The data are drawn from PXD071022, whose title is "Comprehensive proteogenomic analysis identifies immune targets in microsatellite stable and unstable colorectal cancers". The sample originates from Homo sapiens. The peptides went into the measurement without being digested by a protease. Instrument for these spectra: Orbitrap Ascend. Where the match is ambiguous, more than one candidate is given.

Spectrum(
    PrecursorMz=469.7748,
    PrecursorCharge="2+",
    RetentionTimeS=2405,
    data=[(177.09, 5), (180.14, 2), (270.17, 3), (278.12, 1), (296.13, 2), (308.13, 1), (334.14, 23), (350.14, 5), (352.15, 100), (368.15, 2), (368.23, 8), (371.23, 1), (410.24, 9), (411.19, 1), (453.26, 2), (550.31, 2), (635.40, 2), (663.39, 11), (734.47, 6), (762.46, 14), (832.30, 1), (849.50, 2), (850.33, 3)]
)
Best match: RPQAPLVSA
Estimated probability: 98%
Elemental formula: C41H71N13O12
Theoretical neutral mass: 937.5345 Da
Explained intensity: 22%
Bond coverage: 5 of 8
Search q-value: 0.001
Protein's organism: Homo sapiens
Precursor neutral mass: 937.535 Da
Stretches of unproven order: R1-A4
Annotated peaks:
177.09: y2
453.26: b4
550.31: b5
663.39: b6
762.46: b7
849.50: b8
371.23: y4-H2O
635.40: a6
734.47: a7